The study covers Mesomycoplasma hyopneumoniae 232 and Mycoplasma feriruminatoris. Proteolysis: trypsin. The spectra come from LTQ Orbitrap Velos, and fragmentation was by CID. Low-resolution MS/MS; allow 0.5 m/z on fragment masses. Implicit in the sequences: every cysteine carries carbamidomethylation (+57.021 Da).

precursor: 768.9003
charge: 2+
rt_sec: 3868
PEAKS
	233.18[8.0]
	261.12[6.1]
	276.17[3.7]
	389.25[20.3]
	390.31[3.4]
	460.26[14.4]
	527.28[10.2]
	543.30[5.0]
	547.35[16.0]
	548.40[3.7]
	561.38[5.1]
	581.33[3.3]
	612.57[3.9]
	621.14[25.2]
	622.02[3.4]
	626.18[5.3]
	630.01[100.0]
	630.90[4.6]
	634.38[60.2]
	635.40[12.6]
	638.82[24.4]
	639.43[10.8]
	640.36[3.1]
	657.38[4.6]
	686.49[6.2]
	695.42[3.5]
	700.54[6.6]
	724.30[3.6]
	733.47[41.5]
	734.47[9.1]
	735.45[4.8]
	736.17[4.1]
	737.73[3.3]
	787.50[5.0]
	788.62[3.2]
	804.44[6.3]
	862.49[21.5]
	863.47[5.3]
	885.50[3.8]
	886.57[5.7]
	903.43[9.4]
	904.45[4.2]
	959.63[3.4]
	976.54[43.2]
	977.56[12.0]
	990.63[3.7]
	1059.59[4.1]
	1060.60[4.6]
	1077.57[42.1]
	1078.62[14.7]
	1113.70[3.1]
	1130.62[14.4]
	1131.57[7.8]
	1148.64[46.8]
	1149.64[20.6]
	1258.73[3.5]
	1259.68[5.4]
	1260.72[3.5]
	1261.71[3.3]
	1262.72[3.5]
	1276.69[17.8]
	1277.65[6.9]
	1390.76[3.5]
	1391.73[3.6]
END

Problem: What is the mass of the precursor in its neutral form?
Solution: 1535.786 Da, where the mass equals 2 times (m/z − 1.00728).

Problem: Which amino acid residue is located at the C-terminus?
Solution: K (lysine).

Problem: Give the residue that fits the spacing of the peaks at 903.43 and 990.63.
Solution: The difference is 87.20, which corresponds to serine (S), residue mass 87.03.

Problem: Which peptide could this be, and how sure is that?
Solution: FIQATNEVSSALEK
Reliability: secure, 99%

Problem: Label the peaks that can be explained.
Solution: 630.01 (y12-H2O++), 634.38 (y6), 1148.64 (y11), 976.54 (y9), 1077.57 (y10), 733.47 (y7), 638.82 (y12++), 862.49 (y8), 1149.64 (y11 isotope), 389.25 (y3 or b3), 1276.69 (y12), 547.35 (y5), 1078.62 (y10 isotope), 460.26 (b4 or y4), 1130.62 (b11-H2O or y11-H2O), 635.40 (y6 isotope), 977.56 (y9 isotope), 903.43 (b8), 734.47 (y7 isotope), 233.18 (a2), 1277.65 (y12 isotope), 804.44 (b7), 261.12 (b2), 886.57 (b8-NH3), 1259.68 (y12-NH3), 863.47 (y8 isotope), 561.38 (b5), 787.50 (b7-NH3), 543.30 (b5-H2O), 657.38 (b6-H2O), 904.45 (b8 isotope), 885.50 (b8-H2O), 548.40 (y5 isotope), 990.63 (b9), 276.17 (y2), 1391.73 (b13 isotope), 1258.73 (y12-H2O), 1260.72 (y12-NH3 isotope), 1390.76 (b13), 695.42 (y13++), 1261.71 (b12), 788.62 (b7-NH3 isotope)

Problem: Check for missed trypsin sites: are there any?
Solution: No site was missed.

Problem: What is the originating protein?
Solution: F0F1 ATP synthase subunit beta (FEF30_02980, A0ABD4SXH8, Mesomycoplasma hyopneumoniae), residues 247 to 260 (shared; other genes: 1).

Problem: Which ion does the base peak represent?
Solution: The identity of the m/z 630.01 peak is y12-H2O++: the last 12 residues (QATNEVSSALEK), charge 2+ after loss of water.

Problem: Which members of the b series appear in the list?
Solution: b2, b5, b7, b8, b9, b12 and b13.